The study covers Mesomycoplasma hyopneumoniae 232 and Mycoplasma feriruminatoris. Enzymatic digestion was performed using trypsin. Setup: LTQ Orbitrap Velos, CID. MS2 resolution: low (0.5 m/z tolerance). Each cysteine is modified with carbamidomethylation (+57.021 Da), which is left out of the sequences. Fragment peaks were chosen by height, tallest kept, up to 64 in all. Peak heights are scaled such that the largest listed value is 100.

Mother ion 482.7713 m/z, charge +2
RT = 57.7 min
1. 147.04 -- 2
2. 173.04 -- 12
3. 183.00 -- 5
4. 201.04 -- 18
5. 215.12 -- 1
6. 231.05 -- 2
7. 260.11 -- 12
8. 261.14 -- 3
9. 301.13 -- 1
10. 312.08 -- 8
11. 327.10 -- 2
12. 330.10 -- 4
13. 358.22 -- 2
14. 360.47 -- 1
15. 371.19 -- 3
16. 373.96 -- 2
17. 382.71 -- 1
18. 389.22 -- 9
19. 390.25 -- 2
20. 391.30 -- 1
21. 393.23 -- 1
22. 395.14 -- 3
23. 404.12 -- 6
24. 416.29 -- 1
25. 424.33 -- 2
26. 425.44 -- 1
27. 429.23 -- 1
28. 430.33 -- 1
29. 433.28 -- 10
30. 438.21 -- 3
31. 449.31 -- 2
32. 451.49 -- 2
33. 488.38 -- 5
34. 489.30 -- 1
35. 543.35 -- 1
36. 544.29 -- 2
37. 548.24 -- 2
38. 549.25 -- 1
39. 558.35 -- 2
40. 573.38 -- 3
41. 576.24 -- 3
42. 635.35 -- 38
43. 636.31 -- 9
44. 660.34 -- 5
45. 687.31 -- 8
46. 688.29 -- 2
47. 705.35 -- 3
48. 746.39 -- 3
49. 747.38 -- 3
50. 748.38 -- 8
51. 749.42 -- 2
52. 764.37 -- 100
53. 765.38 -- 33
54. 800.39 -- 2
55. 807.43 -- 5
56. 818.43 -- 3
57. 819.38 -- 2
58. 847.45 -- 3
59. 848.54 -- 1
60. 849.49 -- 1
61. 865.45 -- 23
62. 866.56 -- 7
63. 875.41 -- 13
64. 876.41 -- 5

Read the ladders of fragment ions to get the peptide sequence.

Converting the precursor at m/z 482.7713 (2+) to neutral mass gives 963.528 Da.

y series from the C-terminal end, starting value H2O + H+ (19.018):
y2 260.11: +241.09 = a mass that would fit K/Q + L/I
y3 389.22: +129.11 = E
y4 488.38: +99.16 = V
y5 635.35: +146.97 = F
y6 764.37: +129.02 = E
y7 865.45: +101.08 = T
From the final y ion to the whole peptide (MH+): 99.09 = V

With a proton (1.007) as the starting point, the b ladder from the N-terminus reads:
b2 201.04: +200.03 = a mass that would fit A + E, or L/I + S, or T + V
b3 330.10: +129.06 = E
b5 576.24: +246.14 = a mass that would fit D + M, or F + V, or M(+15.99) + V
b6 705.35: +129.11 = E
b7 818.43: +113.08 = L/I
Last b ion to whole peptide (MH+, less water): 128.09 = K/Q

Peptide: VTEFVEIK | calculated mass: 963.528 Da. Note that the steps do not separate L from I or K from Q.

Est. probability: 99%
Peak identities: 173.04 a2, 183.00 b2-H2O, 201.04 b2, 260.11 y2, 312.08 b3-H2O, 330.10 b3, 371.19 y3-H2O, 389.22 y3, 390.25 y3 isotope, 433.28 y7^2+, 488.38 y4, 489.30 y4 isotope, 558.35 b5-H2O, 576.24 b5, 635.35 y5, 636.31 y5 isotope, 687.31 b6-H2O, 705.35 b6, 746.39 y6-H2O, 747.38 y6-NH3, 764.37 y6, 765.38 y6 isotope, 818.43 b7, 819.38 b7 isotope, 847.45 y7-H2O, 848.54 y7-H2O isotope, 865.45 y7, 866.56 y7 isotope